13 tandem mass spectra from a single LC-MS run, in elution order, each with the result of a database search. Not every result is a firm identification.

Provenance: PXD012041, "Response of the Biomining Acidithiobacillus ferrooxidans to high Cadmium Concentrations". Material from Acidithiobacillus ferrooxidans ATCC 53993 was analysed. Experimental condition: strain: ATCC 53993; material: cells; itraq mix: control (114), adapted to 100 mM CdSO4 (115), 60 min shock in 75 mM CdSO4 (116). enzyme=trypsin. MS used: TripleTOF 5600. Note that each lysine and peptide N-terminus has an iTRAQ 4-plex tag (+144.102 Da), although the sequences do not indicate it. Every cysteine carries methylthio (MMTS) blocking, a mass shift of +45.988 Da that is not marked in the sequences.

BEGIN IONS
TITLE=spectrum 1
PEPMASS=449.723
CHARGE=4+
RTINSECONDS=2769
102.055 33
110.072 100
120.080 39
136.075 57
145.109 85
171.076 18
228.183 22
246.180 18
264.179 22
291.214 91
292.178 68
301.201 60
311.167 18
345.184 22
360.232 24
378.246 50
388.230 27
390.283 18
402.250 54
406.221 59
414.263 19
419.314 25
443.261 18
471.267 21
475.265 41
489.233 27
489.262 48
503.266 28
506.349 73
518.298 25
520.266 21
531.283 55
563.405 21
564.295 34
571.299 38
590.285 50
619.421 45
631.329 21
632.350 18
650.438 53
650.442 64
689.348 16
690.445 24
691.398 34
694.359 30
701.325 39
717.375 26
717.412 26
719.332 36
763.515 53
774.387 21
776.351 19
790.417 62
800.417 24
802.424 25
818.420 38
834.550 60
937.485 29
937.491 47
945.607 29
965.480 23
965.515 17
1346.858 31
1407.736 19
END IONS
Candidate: ASREETFHYEGGIR
ID confidence: 90%
Formula: C75[13C]3H118N23[15N]O25 | Explained intensity: 22% | Cleavages seen: 5 of 13 | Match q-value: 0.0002
Fragment assignments: imm(E) at 102.055 | imm(H) at 110.072 | imm(F) at 120.080 | imm(Y) at 136.075 | y4 at 402.250 | b4-NH3 at 571.299 | y6 at 694.359 | b5 at 717.375 | b6-H2O at 800.417 | b6 at 818.420 | a7 at 937.491 | b7 at 965.480

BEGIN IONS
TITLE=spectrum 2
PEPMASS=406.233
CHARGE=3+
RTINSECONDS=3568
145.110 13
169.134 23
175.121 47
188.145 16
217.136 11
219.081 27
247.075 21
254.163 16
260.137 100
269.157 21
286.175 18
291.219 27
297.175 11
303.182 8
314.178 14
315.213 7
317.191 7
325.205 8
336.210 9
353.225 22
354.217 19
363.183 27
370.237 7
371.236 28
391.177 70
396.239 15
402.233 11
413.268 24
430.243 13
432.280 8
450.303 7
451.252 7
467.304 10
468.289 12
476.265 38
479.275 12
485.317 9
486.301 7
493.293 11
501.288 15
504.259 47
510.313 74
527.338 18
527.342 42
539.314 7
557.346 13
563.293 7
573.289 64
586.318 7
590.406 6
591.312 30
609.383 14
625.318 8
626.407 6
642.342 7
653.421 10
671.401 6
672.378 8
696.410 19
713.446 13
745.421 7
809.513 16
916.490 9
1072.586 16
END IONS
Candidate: DMLSVPVRR
ID confidence: 99%
Formula: C49[13C]3H93N16[15N]O14S | Explained intensity: 50% | Cleavages seen: 6 of 8 | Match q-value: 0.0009 | Protein match: LysR family transcriptional regulator (DN052_09010, A0A2W1KMQ3)
Fragment assignments: whole tag at 145.110 | y1 at 175.121 | b1 at 260.137 | a2 at 363.183 | b2 at 391.177 | y3-NH3 at 413.268 | a3 at 476.265 | b3 at 504.259 | y4-NH3 at 510.313 | y4 at 527.342 | b4-H2O at 573.289 | y5-NH3 at 609.383 | y5 at 626.407 | y6-NH3 at 696.410 | y6 at 713.446 | y7-NH3 at 809.513

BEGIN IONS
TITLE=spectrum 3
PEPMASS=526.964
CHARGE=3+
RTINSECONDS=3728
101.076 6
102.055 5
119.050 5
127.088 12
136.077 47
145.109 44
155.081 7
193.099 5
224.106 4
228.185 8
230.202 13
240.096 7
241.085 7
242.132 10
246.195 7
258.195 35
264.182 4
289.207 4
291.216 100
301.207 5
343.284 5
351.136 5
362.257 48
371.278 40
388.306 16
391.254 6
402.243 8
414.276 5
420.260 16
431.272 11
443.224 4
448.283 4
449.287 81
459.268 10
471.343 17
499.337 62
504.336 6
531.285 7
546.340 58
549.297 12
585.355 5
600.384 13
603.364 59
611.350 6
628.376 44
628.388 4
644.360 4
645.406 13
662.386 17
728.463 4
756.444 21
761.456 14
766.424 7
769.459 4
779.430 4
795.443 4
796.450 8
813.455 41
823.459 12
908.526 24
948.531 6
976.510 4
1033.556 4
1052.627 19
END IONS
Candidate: LLQEQGYGPSAK
ID confidence: 99%
Formula: C65[13C]6H115N17[15N]2O21 | Explained intensity: 75% | Cleavages seen: 11 of 11 | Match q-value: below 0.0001 | Protein match: Uncharacterized protein (DN052_00200, A0A2W1KIG1)
Fragment assignments: imm(E) at 102.055 | internal GP-CO at 127.088 | imm(Y) at 136.077 | whole tag at 145.109 | internal GP at 155.081 | a1 at 230.202 | b1 at 258.195 | y1 at 291.216 | a2 at 343.284 | y2 at 362.257 | b2 at 371.278 | y3-H2O at 431.272 | y3 at 449.287 | a3 at 471.343 | b3 at 499.337 | y4 at 546.340 | y5-H2O at 585.355 | a4 at 600.384 | y5 at 603.364 | b4-NH3 at 611.350 | b4 at 628.376 | b5 at 756.444 | y6 at 766.424 | b6-H2O at 795.443 | b6-NH3 at 796.450 | b6 at 813.455 | y7 at 823.459 | a7 at 948.531 | b7 at 976.510 | b8 at 1033.556

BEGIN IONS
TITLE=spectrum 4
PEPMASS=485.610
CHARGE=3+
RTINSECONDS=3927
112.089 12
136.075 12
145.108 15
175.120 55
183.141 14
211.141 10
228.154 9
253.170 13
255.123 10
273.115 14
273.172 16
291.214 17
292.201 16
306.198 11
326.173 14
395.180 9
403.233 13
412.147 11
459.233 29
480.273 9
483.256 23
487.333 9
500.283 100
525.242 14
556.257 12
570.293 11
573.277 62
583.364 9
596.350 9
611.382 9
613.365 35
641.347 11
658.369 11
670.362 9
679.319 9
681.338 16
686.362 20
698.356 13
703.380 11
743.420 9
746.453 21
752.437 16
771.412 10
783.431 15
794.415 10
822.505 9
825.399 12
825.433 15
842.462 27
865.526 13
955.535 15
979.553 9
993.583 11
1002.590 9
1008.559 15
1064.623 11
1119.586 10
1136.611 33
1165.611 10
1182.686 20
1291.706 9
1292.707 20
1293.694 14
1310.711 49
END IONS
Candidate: QGENLRIPLDR
ID confidence: 99%
Formula: C59[13C]3H107N20[15N]O19 | Explained intensity: 45% | Cleavages seen: 8 of 10 | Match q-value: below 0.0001 | Protein match: NAD(P)/FAD-dependent oxidoreductase (DN052_06865, A0A2W1KJS3)
Fragment assignments: imm(R-NH3) at 112.089 | y1 at 175.120 | b1 at 273.172 | internal PLD at 326.173 | y3 at 403.233 | b3 at 459.233 | y4-NH3 at 483.256 | y4 at 500.283 | b4-NH3 at 556.257 | b4 at 573.277 | y5-NH3 at 596.350 | y5 at 613.365 | a5 at 658.369 | b5 at 686.362 | y6-NH3 at 752.437 | b6-NH3 at 825.433 | b6 at 842.462 | y7-NH3 at 865.526 | b7 at 955.535

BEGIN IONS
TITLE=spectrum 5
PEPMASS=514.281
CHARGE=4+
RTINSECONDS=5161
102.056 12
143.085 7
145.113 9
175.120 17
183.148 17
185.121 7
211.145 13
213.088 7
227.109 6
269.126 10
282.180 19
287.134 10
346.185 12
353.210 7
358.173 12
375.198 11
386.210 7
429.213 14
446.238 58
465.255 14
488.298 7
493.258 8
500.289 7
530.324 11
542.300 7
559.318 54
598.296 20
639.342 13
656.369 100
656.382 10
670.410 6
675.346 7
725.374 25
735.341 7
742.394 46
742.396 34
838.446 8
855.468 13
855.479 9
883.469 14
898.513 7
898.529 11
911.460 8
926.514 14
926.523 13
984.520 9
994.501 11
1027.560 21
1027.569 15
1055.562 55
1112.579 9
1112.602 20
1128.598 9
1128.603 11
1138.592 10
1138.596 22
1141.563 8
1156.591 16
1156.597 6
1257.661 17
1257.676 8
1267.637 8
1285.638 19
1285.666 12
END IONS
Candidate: AASRPDLAETEIPLAAER
ID confidence: 99%
Formula: C85[13C]3H148N25[15N]O30 | Explained intensity: 63% | Cleavages seen: 12 of 17 | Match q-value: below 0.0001 | Protein match: Proline--tRNA ligase (proS, B5EKH7)
Fragment assignments: imm(E) at 102.056 | y1 at 175.120 | internal IP-CO at 183.148 | internal IP at 211.145 | internal PD at 213.088 | internal PLA at 282.180 | y2-NH3 at 287.134 | y3-NH3 at 358.173 | y3 at 375.198 | y4-NH3 at 429.213 | y4 at 446.238 | b4 at 530.324 | y5-NH3 at 542.300 | y5 at 559.318 | y6-NH3 at 639.342 | y6 at 656.369 | b6-NH3 at 725.374 | b6 at 742.396 | b7-NH3 at 838.446 | b7 at 855.479 | y8 at 898.513 | y17-NH3++ at 911.460 | b8 at 926.514 | a9 at 1027.560 | b9 at 1055.562 | y10 at 1128.598 | b10-H2O at 1138.596 | b10 at 1156.597 | a11 at 1257.661 | b11-H2O at 1267.637 | b11 at 1285.638

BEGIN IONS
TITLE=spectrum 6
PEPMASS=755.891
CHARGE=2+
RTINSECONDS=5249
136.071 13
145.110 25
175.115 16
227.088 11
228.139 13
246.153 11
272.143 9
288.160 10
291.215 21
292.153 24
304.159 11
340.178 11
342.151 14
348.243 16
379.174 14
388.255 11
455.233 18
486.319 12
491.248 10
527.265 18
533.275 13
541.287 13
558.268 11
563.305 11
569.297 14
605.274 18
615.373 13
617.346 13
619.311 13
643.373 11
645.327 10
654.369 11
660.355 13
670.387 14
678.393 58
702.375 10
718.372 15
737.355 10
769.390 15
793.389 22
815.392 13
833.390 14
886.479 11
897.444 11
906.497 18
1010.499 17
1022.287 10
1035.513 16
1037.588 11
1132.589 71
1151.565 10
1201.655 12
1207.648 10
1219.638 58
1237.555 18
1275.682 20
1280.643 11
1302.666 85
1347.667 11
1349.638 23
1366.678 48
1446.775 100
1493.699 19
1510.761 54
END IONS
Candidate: M[+15.9949]SPEIDQYLVR
ID confidence: 90%
Formula: C63[13C]3H107N16[15N]O21S | Explained intensity: 27% | Cleavages seen: 4 of 10 | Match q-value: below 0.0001 | Protein match: CbbQ/NirQ/NorQ/GpvN family protein (p30, Q9X9L2)
Fragment assignments: whole tag at 145.110 | b2 at 379.174 | b4 at 605.274 | y5 at 678.393 | b6 at 833.390 | b7-CH4SO at 897.444 | y7 at 906.497 | y9 at 1132.589 | y10 at 1219.638 | precursor at 1510.761

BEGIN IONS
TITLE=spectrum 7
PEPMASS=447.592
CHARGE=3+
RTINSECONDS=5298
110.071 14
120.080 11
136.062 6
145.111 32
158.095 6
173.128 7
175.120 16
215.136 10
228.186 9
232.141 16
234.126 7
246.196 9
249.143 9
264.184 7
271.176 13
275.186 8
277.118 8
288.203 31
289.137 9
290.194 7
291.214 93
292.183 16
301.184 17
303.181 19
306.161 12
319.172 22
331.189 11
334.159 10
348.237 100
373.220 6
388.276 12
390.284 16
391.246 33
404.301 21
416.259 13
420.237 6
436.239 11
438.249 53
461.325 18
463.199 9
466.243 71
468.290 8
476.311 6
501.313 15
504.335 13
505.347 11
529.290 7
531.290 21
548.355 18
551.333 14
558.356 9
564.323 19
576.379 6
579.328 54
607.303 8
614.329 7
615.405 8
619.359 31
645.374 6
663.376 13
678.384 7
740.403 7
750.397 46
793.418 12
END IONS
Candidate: SSFLVDSLGK
ID confidence: 99%
Formula: C55[13C]6H101N13[15N]2O18 | Explained intensity: 48% | Cleavages seen: 9 of 9 | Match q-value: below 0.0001
Fragment assignments: imm(F) at 120.080 | whole tag at 145.111 | b1 at 232.141 | y1 at 291.214 | b2 at 319.172 | y2 at 348.237 | y6-NH3++ at 373.220 | a3 at 438.249 | y3 at 461.325 | b3 at 466.243 | y4 at 548.355 | a4 at 551.333 | b4 at 579.328 | y5-H2O at 645.374 | y5 at 663.376 | b5 at 678.384 | b6 at 793.418

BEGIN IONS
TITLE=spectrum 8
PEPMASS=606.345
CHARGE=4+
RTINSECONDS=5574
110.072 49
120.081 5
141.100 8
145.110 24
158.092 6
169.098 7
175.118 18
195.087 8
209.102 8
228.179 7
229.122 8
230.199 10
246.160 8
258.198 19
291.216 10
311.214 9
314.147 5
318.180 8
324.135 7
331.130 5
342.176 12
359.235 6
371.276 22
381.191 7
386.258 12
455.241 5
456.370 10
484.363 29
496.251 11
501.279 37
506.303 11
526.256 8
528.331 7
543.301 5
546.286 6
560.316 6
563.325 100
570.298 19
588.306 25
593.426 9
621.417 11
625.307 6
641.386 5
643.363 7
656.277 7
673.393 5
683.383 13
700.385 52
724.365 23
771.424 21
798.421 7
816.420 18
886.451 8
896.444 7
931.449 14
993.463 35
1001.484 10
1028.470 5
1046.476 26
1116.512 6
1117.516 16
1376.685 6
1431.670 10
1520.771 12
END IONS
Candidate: LLLHPAIGPTKPGDVEASYR
ID confidence: 90%
Formula: C105[13C]6H180N28[15N]2O30 | Explained intensity: 34% | Cleavages seen: 9 of 19 | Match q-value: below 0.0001 | Protein match: Adenylyl-sulfate kinase (sat/cysC, B5B8N6)
Fragment assignments: imm(H) at 110.072 | whole tag at 145.110 | y1-NH3 at 158.092 | y1 at 175.118 | a1 at 230.199 | b1 at 258.198 | b4++ at 311.214 | b2 at 371.276 | b6-H2O++ at 386.258 | a3 at 456.370 | b3 at 484.363 | y4 at 496.251 | a4 at 593.426 | b4 at 621.417 | y6 at 724.365 | y9 at 993.463 | y13 at 1520.771
Likely also present: LQDSLDDDAHGFLAR, 3+, precursor 606.31. Ions: b3 at 501.279 | y6 at 700.385 | y7 at 771.424 | b6 at 816.420 | y8 at 886.451 | b7 at 931.449 | y9 at 1001.484 | b8 at 1046.476 | y10 at 1116.512 | b9 at 1117.516

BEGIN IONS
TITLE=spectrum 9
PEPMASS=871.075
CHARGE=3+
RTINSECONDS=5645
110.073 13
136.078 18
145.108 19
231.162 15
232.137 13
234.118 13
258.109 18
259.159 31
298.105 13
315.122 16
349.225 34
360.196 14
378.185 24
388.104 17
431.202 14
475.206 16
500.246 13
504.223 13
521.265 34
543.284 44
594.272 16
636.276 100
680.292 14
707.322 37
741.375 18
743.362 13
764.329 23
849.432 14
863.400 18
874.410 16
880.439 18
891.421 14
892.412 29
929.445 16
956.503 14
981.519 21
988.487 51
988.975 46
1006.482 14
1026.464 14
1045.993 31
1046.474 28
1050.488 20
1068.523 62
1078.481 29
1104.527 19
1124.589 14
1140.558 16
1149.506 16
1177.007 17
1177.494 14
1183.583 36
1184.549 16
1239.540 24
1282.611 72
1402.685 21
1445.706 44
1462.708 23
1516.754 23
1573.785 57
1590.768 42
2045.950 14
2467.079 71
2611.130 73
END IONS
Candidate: NFDDAGQEGAYVDSTRFSFGQR
ID confidence: 90%
Formula: C110[13C]3H163N32[15N]O39 | Explained intensity: 37% | Cleavages seen: 10 of 21 | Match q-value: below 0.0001 | Protein match: Phosphoketolase (DN052_07850, A0A2W1K3I8)
Fragment assignments: imm(Y) at 136.078 | whole tag at 145.108 | internal EGA at 258.109 | y3 at 360.196 | b3-NH3 at 504.223 | y9++ at 543.284 | b4 at 636.276 | b5 at 707.322 | y6 at 741.375 | b6 at 764.329 | y7-NH3 at 880.439 | y19++ at 1045.993 | y9-NH3 at 1068.523 | b10 at 1149.506 | y21++ at 1177.007 | y11-NH3 at 1282.611 | y12-NH3 at 1445.706 | y12 at 1462.708 | y14 at 1590.768

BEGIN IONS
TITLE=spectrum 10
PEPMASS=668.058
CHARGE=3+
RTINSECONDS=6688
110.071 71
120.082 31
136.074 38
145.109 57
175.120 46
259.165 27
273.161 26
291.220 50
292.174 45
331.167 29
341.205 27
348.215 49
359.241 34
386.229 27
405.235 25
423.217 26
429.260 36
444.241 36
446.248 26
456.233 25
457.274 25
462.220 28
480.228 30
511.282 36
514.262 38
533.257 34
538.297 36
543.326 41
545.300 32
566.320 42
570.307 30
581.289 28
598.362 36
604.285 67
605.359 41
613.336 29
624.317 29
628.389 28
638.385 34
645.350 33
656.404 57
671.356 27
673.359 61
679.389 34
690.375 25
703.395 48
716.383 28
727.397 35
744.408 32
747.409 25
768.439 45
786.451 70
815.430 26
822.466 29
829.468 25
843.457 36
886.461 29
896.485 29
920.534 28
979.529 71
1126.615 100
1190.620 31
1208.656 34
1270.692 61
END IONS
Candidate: LTPSLHPLVAAAGDALRR
ID confidence: 90%
Formula: C86[13C]3H152N27[15N]O24 | Explained intensity: 19% | Cleavages seen: 7 of 17 | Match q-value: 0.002 | Protein match: NAD(P)/FAD-dependent oxidoreductase (DN052_00415, A0A2W1KGR2)
Fragment assignments: imm(H) at 110.071 | whole tag at 145.109 | y1 at 175.120 | b2 at 359.241 | b4 at 543.326 | y12++ at 605.359 | y5-NH3 at 613.336 | b5 at 656.404 | b14++ at 744.408 | y16++ at 822.466 | y8 at 829.468

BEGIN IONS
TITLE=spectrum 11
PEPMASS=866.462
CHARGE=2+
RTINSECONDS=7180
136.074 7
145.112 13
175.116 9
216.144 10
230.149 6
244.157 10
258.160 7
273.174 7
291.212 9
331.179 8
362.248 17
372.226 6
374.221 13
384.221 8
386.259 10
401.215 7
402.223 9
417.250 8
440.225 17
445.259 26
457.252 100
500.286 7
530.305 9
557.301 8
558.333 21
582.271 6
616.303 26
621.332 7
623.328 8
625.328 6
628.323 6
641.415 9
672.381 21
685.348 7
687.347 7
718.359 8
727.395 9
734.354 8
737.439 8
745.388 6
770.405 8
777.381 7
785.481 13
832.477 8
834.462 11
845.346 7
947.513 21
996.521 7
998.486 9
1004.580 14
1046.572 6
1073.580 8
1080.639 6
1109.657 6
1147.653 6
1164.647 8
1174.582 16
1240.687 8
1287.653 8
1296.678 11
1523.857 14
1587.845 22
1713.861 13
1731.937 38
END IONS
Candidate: TQAINIFDLDPGQR
ID confidence: 60%
Competing matches: TQALNIFDLDPGQR (prob. 30%)
Mass alone cannot separate the I and L versions.
Fragment assignments for the leading candidate: y1 at 175.116 | b2 at 374.221 | a3 at 417.250 | y4-NH3 at 440.225 | b3 at 445.259 | y4 at 457.252 | b4 at 558.333 | b5 at 672.381 | y10 at 1174.582 | y11 at 1287.653

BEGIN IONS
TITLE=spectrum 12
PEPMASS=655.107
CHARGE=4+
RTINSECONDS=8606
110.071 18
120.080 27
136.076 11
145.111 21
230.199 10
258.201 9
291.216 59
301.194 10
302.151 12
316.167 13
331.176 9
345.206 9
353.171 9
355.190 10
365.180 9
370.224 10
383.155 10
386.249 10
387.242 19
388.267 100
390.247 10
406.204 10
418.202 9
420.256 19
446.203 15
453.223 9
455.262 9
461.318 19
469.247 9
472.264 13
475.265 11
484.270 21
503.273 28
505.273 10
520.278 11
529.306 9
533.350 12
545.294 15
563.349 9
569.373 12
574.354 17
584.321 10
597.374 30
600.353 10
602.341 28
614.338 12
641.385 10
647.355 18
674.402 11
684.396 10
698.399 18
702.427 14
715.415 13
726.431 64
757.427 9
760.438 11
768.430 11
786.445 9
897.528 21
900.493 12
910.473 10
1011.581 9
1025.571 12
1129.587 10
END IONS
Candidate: LEPLEPGSGFVFENGVVGGTVPK
ID confidence: 60%
Competing matches: something unlisted (prob. 40%)
Fragment assignments: imm(F) at 120.080 | whole tag at 145.111 | a1 at 230.199 | y1 at 291.216 | b2 at 387.242 | y2 at 388.267 | internal PGSGF at 446.203 | b4 at 597.374 | y6 at 702.427

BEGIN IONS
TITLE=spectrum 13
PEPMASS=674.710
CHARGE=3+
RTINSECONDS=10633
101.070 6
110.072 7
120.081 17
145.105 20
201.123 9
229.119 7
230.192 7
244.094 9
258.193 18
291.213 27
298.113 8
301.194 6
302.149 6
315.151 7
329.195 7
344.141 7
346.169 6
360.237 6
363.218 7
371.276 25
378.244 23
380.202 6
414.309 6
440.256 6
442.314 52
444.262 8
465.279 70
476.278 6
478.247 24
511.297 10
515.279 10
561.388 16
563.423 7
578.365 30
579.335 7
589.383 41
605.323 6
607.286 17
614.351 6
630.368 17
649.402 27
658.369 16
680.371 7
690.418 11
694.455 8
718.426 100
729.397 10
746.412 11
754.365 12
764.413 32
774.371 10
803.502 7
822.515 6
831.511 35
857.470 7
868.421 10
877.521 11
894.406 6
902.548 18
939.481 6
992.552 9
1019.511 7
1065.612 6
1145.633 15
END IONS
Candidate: LLAFELAQDIDAISSK
ID confidence: 99%
Formula: C86[13C]6H152N20[15N]2O28 | Explained intensity: 60% | Cleavages seen: 14 of 15 | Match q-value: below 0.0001 | Protein match: Uncharacterized protein (DN052_07840, A0A2W1K3A1)
Fragment assignments: imm(Q) at 101.070 | imm(F) at 120.081 | internal IS at 201.123 | internal DI at 229.119 | internal QD at 244.094 | b1 at 258.193 | y1 at 291.213 | y2-H2O at 360.237 | b2 at 371.276 | y2 at 378.244 | b3 at 442.314 | y3 at 465.279 | a4 at 561.388 | y4 at 578.365 | b4 at 589.383 | y5 at 649.402 | b5 at 718.426 | y6-H2O at 746.412 | b6 at 831.511 | y7 at 877.521 | b7 at 902.548 | y8 at 992.552 | b9 at 1145.633